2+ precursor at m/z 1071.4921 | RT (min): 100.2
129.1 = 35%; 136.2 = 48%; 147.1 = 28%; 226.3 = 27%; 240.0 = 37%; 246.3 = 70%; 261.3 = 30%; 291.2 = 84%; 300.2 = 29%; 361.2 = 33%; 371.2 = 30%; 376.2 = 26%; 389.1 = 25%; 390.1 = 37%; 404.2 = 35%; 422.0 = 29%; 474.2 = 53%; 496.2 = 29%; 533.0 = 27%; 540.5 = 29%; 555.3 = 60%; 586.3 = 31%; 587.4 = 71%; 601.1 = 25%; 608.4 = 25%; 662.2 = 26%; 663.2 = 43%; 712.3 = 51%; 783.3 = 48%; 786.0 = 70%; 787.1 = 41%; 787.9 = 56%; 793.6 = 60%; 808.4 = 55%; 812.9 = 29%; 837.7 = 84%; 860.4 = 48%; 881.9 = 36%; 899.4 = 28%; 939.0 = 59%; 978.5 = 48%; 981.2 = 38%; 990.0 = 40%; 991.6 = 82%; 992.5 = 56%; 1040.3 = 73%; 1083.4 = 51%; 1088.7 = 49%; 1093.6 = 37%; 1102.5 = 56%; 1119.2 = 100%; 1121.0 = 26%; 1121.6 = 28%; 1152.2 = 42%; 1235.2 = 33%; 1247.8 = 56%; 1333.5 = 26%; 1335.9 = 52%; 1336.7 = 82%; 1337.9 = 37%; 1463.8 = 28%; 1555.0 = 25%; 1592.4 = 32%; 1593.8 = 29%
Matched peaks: none
Peptide matches: unknown

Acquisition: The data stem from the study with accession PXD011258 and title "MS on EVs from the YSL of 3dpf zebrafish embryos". The sample was taken from Danio rerio. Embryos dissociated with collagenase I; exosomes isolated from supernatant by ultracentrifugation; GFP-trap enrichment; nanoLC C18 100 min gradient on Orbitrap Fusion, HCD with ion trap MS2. Sample details: material: extracellular vesicles. The sample was digested using trypsin. Run on LTQ Orbitrap, fragmented with HCD. Fragments were measured at unit resolution, so match them within 0.5 m/z.